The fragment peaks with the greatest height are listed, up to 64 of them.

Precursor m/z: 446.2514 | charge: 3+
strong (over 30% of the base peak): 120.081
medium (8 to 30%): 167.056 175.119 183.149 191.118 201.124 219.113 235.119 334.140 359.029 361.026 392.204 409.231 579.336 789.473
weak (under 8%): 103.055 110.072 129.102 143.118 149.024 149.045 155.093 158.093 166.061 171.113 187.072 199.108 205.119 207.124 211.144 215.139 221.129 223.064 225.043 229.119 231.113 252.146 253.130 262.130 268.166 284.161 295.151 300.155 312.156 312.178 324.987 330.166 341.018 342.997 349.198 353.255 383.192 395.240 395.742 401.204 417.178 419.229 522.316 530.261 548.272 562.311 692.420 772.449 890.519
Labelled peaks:
  175.12 y1+
  312.18 y2+
  409.23 y3+
  205.12 y3++
  522.32 y4+
  579.34 y5+
  692.42 y6+
  789.47 y7+
  395.24 y7++
  890.52 y8+
  219.11 b2+
  334.14 b3+
  548.27 b5+
  158.09 y1-NH3+
  295.15 y2-NH3+
  392.20 y3-NH3+
  562.31 y5-NH3+
  772.45 y7-NH3+
  530.26 b5-H2O+
  191.12 a2+
  143.12 internal IG-CO
  171.11 internal IG
  183.15 internal PI-CO
  187.07 internal AD
  199.11 internal TP
  201.12 internal DL-CO
  207.12 internal PH-CO
  211.14 internal PI
  215.14 internal LT
  229.12 internal DL
  235.12 internal PH
  268.17 internal PIG
  300.16 internal ADL
  312.16 internal DLT-H2O
  330.17 internal DLT
  401.20 internal ADLT
  110.07 imm. H
  120.08 imm. F
Candidate peptides:
1. FADLTPIGLPHR 0.99
PTMs: none; Molecular formula: C62H97N17O16; Theoretical neutral mass: 1335.7299 Da; Precursor error: +1.8 ppm; Share of listed intensity explained: 78%; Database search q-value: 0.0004; Source protein: Cytochrome P450 2B12 (Cyp2b12, P33272); Protein positions: 360-371; Order taken from the database: F1-A2

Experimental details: Biological source: Rattus norvegicus. Sample conditions: method: nanoLC-MS/MS, data-dependent acquisition, label-free. Digest: trypsin.